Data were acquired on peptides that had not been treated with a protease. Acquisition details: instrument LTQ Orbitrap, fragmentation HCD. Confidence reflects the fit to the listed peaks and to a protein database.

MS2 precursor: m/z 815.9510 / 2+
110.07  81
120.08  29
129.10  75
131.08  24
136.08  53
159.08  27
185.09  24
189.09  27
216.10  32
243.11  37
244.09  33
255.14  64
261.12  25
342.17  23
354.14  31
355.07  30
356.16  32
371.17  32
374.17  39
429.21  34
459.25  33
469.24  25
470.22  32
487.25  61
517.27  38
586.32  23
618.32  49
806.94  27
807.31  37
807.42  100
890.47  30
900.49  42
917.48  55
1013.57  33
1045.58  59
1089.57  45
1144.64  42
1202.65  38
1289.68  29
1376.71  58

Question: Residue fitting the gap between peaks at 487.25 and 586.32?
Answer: Observed difference: 99.07. Matching residue: valine (V). Residue mass: 99.07.

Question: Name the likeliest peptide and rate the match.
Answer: SATNIVKWITKQQN
Probability correct: 99%

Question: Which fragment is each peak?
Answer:
| m/z | ion |
|---|---|
| 487.25 | b5 |
| 1045.58 | y8 |
| 917.48 | y7 |
| 618.32 | y5 |
| 900.49 | b8 |
| 1144.64 | y9 |
| 374.17 | b4 |
| 517.27 | y4 |
| 243.11 | y2-H2O |
| 244.09 | y2-NH3 |
| 1013.57 | b9 |
| 459.25 | a5 |
| 470.22 | b5-NH3 |
| 371.17 | y3-H2O |
| 216.10 | internal TN |
| 356.16 | b4-H2O |
| 159.08 | b2 |
| 806.94 | p-H2O 2+ |
| 469.24 | b5-H2O |
| 261.12 | y2 |
| 131.08 | a2 |
| 586.32 | b6 |

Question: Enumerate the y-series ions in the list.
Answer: y2, y4, y5, y7, y8 and y9.

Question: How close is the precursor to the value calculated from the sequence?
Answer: The m/z should be 815.9492 in theory, so the error is +2.2 ppm.